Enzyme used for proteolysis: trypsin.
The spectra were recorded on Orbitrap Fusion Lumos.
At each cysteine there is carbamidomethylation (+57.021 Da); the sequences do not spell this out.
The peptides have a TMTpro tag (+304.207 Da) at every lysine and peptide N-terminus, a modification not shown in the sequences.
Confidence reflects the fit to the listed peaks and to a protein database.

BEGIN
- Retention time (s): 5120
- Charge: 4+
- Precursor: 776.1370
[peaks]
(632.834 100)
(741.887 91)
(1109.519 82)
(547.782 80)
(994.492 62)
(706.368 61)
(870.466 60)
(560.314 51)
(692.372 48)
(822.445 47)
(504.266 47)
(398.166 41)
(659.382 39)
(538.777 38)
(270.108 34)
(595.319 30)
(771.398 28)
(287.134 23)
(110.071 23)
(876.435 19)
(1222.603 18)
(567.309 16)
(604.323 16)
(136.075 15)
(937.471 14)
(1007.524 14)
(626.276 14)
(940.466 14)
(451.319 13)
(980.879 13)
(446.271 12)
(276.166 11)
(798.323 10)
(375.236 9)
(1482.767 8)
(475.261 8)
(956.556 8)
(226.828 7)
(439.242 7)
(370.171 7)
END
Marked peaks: [(276.166, "y2+ +TR"), (375.236, "y3+ +V"), (446.271, "y4+ +A"), (560.314, "y5+ +N"), (659.382, "y6+ +V"), (822.445, "y7+ +Y"), (937.471, "y8+ +D"), (994.492, "y9+ +G"), (1109.519, "y10+ +D"), (1222.603, "y11+ +L"), (567.309, "b2+ +FD"), (771.398, "b4+ +GF"), (870.466, "b5+ +V"), (1007.524, "b6+ +H"), (504.266, "b6++"), (547.782, "b7++ +S"), (604.323, "b8++ +I"), (632.834, "b9++ +G"), (706.368, "b10++ +F"), (1482.767, "b11+ +A"), (741.887, "b11++"), (876.435, "b14++ +PGD"), (940.466, "b15++ +Q"), (538.777, "b7-H2O++"), (595.319, "b8-H2O++"), (270.108, "int(PGD)"), (398.166, "int(PGDQ)"), (626.276, "int(PGDQLD)"), (110.071, "imm. H"), (136.075, "imm. Y")]
Peptide candidates:
#1 FDGFVHSIGFAPGDQLDGDYVNAVTR, high
Molecular formula: C134[13C]7H206N34[15N]2O43
Monoisotopic mass: 3100.5215 Da
Precursor mass error: -0.8 ppm
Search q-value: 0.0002
Observed mass: 3100.519 Da
Residues the ladder does not order: F1-D2, G3-F4, P12-D14, T25-R26